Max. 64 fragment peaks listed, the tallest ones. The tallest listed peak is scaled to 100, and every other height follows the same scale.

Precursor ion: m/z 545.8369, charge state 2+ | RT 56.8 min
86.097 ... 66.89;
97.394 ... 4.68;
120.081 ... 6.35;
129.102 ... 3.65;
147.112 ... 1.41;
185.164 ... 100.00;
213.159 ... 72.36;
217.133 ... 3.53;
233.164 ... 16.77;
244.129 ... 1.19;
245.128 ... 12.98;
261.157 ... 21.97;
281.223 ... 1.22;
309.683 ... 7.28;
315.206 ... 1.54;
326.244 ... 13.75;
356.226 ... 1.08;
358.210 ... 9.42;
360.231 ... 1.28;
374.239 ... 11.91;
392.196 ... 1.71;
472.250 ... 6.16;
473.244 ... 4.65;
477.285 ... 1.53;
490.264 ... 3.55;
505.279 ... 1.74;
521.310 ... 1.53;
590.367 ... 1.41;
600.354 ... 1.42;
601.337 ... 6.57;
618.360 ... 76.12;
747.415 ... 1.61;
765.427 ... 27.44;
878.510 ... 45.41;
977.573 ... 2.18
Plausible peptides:
1. LVLFPFLNK | 99%
Chemical formula: C56H87N11O11
Precursor error: +0.5 ppm
Bond coverage: 8 of 8
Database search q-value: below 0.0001
Protein match: Protein YIF1 (NEZAVI_LOCUS3652, A0A9P0E5Z4)
Residues: 142-150
Organism: Nezara viridula
Order not fixed by the main ion series: none
Annotation:
m/z 185.164: a2
m/z 618.360: y5
m/z 213.159: b2
m/z 86.097: L/I immonium
m/z 878.510: y7
m/z 765.427: y6
m/z 261.157: y2
m/z 326.244: b3
m/z 245.128: internal-FP
m/z 374.239: y3
m/z 358.210: internal-LFP
m/z 309.683: y5^2
m/z 601.337: y5-NH3
m/z 120.081: F immonium
m/z 129.102: y1-H2O
m/z 217.133: internal-FP-CO
m/z 977.573: y8
m/z 505.279: internal-LFPF
m/z 392.196: internal-FPF
m/z 521.310: y4
m/z 147.112: y1
m/z 244.129: y2-NH3
m/z 356.226: y3-H2O

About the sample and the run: The sample analysed here came from Nezara viridula. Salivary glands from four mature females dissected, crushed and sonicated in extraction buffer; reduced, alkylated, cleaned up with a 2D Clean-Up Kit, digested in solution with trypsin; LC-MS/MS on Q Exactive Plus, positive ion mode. The digest was prepared with trypsin. Spectra from Q Exactive Plus.